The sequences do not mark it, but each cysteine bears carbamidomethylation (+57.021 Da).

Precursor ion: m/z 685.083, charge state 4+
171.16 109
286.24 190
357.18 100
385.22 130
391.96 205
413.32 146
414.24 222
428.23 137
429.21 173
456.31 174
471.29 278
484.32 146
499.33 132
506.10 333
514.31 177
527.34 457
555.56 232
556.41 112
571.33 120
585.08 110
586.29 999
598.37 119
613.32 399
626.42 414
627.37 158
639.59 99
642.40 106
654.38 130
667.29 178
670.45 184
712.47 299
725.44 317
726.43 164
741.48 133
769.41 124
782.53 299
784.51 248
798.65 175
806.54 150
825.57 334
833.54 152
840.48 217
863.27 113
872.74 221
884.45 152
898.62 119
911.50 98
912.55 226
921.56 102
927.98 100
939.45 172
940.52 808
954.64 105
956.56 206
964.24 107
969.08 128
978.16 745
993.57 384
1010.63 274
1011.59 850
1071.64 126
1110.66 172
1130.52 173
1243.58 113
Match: TPLSDVVLDMVCEHFPNPVDAQPR picked at isotope +1
ID confidence: high, 98%
Modifications: only the fixed ones
Elemental formula: C119H186N32O38S2
Matched intensity: 41%
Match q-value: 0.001
Measured neutral mass: 2736.303 Da (M+1 peak)
Residues the ladder does not order: T1-D5, V11-E13, H14-F15, P16-N17, P18-V19, A21-R24
Fragment ions:
171.16	a2
391.96	y7 2+
471.29	y4
514.31	b5
586.29	y5
613.32	b6
639.59	y11 2+
712.47	b7
782.53	y7
825.57	b8
833.54	y14 2+
872.74	b15 2+
940.52	b9
956.56	y16 2+
969.08	b17-H2O 2+
978.16	b17 2+
993.57	y9
1071.64	b10

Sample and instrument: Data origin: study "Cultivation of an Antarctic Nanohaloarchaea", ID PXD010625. Recorded for this sample: run type: fraction series; organism: Candidatus Nanohaloarchaeum antarcticus with Halorubrum lacusprofundi (enrichment co-culture); material: cells (whole cell protein extract); extract: SDS-PAGE gel slice, in-gel trypsin digest; fraction: gel slice 95-175 kDa. Digest: trypsin. Run on Orbitrap Fusion Lumos. Fragment tolerance: 0.5 m/z.